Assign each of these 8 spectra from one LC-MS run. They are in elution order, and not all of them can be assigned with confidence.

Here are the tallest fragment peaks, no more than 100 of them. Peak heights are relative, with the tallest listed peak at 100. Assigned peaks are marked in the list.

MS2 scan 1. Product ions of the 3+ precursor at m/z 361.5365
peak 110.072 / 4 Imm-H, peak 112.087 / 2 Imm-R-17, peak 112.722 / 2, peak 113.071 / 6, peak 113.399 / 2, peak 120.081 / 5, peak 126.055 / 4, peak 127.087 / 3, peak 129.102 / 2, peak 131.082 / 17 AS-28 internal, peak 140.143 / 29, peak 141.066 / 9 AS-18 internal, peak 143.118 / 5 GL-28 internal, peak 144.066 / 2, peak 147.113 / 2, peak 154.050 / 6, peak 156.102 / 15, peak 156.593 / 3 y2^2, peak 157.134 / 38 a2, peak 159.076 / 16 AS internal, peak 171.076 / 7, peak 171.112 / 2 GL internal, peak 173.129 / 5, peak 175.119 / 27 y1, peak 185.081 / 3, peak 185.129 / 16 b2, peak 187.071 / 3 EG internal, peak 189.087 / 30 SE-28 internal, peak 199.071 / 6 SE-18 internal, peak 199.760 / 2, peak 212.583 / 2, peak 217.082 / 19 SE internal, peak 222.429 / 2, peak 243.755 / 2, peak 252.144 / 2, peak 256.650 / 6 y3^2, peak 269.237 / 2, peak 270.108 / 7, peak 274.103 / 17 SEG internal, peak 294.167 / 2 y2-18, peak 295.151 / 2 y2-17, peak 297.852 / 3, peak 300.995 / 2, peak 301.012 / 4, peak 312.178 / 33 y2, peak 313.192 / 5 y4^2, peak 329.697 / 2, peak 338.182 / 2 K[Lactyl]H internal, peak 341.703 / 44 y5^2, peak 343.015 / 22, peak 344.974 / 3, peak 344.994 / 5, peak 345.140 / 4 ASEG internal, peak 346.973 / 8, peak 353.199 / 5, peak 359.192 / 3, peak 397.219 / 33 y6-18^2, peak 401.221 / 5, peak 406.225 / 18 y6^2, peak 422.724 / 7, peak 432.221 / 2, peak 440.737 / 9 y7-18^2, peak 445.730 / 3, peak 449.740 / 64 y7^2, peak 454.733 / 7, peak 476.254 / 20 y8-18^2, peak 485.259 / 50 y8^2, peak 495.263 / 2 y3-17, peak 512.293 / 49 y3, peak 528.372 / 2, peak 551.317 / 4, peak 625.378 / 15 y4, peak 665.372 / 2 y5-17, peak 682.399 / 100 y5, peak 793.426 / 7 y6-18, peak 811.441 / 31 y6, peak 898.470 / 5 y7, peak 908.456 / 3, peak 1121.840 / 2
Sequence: IASEGLK[Lactyl]HR, probable, 90%
Chemical formula: C46H79N15O15
Intensity explained: 78%
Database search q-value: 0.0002

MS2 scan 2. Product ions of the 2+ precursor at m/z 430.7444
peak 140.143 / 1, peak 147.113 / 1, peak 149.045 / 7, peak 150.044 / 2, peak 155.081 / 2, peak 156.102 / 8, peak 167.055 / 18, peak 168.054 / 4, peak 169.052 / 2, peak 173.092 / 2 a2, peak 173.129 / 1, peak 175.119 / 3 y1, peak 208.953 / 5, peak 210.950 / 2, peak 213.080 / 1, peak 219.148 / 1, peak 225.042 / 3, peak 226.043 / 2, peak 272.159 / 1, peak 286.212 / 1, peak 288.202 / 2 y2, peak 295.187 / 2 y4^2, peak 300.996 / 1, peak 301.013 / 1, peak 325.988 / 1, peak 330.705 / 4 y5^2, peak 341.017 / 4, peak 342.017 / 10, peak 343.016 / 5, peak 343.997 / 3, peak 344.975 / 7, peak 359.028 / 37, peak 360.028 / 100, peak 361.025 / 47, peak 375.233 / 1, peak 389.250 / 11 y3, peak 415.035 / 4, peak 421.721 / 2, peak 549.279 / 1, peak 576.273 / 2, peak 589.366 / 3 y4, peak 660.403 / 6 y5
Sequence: EAAK[Lactyl]TIR, uncertain, 40%

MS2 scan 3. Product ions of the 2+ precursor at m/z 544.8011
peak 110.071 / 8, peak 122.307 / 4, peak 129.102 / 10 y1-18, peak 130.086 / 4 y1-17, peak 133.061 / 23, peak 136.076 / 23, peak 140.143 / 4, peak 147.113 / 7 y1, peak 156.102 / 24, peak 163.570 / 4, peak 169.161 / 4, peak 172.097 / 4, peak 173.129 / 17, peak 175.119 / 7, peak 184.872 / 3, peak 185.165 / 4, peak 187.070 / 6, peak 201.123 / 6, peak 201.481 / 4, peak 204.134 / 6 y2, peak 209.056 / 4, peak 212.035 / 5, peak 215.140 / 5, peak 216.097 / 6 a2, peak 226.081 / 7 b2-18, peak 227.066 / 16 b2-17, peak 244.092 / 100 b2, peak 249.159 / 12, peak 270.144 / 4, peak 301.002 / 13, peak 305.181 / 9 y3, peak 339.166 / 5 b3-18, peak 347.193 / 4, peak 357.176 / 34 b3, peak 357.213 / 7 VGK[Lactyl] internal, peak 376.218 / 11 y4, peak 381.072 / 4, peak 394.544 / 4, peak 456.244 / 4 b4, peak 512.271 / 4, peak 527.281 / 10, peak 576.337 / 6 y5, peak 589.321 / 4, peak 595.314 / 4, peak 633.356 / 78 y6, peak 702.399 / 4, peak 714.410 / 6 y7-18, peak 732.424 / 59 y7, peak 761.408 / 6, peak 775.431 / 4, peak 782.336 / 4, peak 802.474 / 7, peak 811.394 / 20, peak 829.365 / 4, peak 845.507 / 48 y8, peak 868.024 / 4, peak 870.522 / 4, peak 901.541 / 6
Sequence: DQLVGK[Lactyl]ATGK, probable, 90%
Chemical formula: C46H81N13O17
Intensity explained: 60%
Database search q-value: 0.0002

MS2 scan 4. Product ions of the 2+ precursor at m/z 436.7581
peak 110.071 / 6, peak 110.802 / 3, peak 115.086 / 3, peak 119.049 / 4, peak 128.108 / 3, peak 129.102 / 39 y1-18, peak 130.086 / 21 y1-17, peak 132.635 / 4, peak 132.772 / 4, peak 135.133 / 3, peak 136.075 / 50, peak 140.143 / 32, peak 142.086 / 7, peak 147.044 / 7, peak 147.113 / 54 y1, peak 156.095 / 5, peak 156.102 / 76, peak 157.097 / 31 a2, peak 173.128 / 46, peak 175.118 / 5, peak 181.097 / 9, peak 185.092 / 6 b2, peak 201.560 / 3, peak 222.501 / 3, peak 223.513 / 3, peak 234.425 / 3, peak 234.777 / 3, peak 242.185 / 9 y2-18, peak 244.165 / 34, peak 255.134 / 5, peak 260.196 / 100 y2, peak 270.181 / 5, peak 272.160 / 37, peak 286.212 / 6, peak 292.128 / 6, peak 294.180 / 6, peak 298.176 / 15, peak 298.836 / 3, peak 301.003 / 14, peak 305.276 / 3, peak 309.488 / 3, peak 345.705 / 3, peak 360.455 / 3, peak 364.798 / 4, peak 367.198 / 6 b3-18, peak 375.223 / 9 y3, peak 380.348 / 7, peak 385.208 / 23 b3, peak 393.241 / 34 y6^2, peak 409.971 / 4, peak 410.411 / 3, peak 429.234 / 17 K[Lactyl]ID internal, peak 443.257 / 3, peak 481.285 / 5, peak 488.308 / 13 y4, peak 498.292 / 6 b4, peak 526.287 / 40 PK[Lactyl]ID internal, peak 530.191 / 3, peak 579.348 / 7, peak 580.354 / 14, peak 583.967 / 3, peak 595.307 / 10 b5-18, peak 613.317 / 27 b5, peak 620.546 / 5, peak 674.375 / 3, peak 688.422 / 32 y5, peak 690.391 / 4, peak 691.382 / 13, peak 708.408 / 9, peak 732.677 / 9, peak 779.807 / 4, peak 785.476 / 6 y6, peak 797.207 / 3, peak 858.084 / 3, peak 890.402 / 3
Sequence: SPK[Lactyl]IDIK, probable, 90%
Chemical formula: C39H69N9O13
Intensity explained: 47%
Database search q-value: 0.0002
From protein: Apolipophorins (LOC113210405, A0A9C6UD72)

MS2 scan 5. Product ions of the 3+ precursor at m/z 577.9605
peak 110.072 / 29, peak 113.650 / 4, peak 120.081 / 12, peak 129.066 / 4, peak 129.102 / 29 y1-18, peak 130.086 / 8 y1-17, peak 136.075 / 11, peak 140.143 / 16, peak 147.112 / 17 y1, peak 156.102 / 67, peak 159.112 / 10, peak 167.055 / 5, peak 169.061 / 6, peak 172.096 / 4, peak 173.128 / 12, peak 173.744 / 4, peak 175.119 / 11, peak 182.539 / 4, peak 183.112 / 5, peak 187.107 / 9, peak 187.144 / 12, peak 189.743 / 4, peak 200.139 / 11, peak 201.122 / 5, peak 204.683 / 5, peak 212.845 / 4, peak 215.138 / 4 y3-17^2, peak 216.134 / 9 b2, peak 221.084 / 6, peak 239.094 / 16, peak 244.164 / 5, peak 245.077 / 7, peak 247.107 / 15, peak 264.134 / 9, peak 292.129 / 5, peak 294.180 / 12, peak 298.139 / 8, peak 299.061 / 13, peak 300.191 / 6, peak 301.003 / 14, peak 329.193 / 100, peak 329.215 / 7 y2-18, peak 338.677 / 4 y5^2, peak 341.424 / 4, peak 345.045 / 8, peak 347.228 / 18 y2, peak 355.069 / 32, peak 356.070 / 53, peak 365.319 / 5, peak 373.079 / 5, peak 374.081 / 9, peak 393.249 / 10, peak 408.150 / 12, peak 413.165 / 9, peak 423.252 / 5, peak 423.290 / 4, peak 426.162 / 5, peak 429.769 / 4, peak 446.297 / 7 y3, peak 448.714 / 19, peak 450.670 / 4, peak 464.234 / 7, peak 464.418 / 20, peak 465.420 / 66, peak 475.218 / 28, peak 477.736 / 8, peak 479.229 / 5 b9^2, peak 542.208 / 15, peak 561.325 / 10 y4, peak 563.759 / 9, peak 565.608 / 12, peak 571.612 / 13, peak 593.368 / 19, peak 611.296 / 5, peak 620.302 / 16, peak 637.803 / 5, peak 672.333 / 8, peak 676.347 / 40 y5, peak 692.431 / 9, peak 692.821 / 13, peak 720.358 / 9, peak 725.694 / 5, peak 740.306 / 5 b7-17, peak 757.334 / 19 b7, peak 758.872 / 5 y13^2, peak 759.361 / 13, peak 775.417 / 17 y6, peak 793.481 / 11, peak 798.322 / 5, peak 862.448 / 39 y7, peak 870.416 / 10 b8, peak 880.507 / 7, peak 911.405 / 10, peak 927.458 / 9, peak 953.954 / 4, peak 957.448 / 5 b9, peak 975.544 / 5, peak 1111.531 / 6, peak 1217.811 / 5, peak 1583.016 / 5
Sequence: SKPAEDEISVDDVK[Lactyl]K, probable, 90%
Chemical formula: C73H122N18O30
Intensity explained: 20%
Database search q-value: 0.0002
From protein: Uncharacterized protein LOC113207625 isoform X1 (LOC113207625, A0A6J1SNB5)

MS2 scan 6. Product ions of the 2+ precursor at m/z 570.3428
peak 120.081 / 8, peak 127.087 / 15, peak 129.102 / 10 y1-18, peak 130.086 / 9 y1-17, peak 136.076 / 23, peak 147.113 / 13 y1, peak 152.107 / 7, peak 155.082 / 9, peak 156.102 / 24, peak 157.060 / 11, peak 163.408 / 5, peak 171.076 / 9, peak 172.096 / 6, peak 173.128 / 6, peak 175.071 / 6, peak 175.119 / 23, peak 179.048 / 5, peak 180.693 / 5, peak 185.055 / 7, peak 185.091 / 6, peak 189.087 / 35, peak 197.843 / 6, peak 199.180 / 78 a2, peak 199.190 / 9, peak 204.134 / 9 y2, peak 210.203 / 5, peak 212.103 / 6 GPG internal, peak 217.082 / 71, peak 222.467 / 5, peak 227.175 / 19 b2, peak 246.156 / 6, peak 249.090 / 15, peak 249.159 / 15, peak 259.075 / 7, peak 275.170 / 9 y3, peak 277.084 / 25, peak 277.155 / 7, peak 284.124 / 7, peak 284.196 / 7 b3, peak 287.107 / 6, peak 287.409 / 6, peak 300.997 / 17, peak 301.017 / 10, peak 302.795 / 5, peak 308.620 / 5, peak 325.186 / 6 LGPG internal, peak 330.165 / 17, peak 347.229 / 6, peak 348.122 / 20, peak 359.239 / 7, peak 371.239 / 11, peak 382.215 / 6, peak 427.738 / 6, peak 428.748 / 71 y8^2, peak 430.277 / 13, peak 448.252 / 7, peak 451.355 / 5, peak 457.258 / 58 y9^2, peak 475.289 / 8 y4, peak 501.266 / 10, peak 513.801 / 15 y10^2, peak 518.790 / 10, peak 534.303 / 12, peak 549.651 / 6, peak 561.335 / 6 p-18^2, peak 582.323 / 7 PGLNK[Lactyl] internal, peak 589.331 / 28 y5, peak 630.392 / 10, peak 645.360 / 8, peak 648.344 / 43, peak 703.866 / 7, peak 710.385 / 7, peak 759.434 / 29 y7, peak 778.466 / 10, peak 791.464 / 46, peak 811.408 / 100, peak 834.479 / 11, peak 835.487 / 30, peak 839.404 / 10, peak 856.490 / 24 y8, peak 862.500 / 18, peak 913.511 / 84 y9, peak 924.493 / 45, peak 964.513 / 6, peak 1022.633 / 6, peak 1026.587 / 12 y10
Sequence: LLGPGLNK[Lactyl]AGK, probable, 90%
Chemical formula: C51H90N14O15
Intensity explained: 35%
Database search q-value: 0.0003

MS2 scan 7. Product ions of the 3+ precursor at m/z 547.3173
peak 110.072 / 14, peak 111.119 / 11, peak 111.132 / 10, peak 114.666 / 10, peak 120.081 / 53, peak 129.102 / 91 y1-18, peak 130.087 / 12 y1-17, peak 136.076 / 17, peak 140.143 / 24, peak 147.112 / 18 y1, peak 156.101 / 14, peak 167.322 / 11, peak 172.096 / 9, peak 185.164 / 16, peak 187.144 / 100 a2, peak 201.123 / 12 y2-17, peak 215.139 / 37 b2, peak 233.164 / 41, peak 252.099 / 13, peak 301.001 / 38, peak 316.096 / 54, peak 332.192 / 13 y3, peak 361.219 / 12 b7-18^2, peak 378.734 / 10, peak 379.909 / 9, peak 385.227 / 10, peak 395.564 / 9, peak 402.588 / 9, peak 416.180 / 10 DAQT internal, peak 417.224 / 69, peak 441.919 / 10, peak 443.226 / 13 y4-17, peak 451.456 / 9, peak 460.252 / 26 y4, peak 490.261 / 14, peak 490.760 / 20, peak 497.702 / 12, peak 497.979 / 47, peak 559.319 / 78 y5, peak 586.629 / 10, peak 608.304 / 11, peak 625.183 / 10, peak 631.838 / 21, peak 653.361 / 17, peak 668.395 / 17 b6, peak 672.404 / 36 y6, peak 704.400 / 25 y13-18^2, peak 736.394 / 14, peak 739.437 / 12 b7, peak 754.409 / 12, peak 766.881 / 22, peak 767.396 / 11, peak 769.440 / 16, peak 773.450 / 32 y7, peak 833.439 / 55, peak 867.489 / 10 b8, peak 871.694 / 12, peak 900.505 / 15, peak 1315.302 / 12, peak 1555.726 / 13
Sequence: TIKPLDAQTIVQNAK, secure, 99%
Chemical formula: C72H126N20O23
Intensity explained: 41%
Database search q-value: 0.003
From protein: transketolase (LOC113216888, A0A6J1TID0)

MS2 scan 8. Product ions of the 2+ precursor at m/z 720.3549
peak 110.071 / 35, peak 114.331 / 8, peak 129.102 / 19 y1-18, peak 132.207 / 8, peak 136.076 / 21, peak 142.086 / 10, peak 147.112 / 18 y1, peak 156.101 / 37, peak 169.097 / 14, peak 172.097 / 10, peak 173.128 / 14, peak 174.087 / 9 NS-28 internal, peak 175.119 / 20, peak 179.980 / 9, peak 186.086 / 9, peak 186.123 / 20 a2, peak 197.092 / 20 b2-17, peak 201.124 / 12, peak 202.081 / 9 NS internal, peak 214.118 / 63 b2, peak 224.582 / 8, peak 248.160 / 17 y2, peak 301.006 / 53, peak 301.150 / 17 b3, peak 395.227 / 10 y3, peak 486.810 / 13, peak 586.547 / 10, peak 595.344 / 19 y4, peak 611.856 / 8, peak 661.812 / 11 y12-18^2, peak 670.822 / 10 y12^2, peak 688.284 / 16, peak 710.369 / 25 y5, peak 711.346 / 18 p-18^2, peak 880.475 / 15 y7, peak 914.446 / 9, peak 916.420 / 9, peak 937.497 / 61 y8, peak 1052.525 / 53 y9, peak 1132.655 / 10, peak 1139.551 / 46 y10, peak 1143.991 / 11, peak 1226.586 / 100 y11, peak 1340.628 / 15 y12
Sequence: VNSSDGGLDK[Lactyl]FTK, probable, 90%
Chemical formula: C61H98N16O24
Intensity explained: 62%
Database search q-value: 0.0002
From protein: 1,4-alpha-glucan branching enzyme (LOC113214750, A0A6J1TGP1)

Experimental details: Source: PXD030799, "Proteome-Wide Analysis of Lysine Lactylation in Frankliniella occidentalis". Sample: Frankliniella sp. BIOUG14947-G11. Experimental condition: material: whole insect; extract: anti-lactyllysine immunoaffinity enrichment. Cleaved with trypsin. Instrument and fragmentation method: Q Exactive HF, HCD.